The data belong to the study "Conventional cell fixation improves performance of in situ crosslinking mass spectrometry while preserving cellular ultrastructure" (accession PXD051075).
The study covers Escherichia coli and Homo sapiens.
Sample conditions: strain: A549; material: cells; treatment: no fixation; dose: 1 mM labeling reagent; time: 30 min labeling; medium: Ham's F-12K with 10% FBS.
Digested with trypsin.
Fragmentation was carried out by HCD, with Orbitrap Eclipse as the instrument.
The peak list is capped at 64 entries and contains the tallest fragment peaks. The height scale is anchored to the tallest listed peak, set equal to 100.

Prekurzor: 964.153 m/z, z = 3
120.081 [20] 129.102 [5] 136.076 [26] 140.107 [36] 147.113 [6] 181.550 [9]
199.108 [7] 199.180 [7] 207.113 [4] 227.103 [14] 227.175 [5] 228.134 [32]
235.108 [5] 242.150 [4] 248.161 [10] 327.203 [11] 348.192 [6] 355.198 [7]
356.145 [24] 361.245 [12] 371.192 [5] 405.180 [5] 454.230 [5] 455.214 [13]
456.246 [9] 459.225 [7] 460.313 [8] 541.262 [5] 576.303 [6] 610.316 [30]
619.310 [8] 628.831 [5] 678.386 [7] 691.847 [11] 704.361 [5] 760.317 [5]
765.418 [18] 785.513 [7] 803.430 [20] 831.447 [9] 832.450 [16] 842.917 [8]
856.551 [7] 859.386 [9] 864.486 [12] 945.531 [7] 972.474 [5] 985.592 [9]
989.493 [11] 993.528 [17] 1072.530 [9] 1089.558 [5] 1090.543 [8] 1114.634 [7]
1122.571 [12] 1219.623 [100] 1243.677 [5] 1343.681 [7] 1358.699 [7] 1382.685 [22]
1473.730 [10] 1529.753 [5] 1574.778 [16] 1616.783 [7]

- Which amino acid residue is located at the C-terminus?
  K, lysine.

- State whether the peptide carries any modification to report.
  Yes. To be listed: propionylation on K6 and propionylation on K10.

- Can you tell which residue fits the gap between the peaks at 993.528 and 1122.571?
  A gap of 129.043 fits glutamate (E), residue mass 129.043.

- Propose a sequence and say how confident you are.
  VQVEYK(prop)GETK(prop)SFYPEEVSSMVLTK - 0.90

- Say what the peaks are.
  1219.62 [y11] | 228.13 [b2] | 610.32 [y11^2] | 136.08 [Y immonium] | 356.15 [internal-PEE] | 1382.69 [y12] | 120.08 [F immonium] | 803.43 [b6] | 765.42 [y7] | 993.53 [y9] | 227.10 [internal-PE] | 455.21 [internal-PEEV] | 1122.57 [y10] | 864.49 [y8] | 361.25 [y3] | 989.49 [b8] | 691.85 [y12^2] | 327.20 [b3] | 248.16 [y2] | 456.25 [b4] | 1072.53 [b9-H2O] | 1090.54 [b9] | 619.31 [b5] | 460.31 [y4] | 1616.78 [y14] | 199.11 [internal-PE-CO] | 1343.68 [b11-H2O] | 678.39 [y6] | 147.11 [y1] | 348.19 [internal-YK(prop)] | 576.30 [internal-VEYK(prop)] | 1529.75 [y13] | 129.10 [y1-H2O] | 235.11 [internal-SF] | 371.19 [internal-K(prop)GE] | 972.47 [b8-NH3] | 628.83 [b10-H2O^2] | 405.18 [internal-VSSM] | 207.11 [internal-SF-CO] | 242.15 [internal-K(prop)G]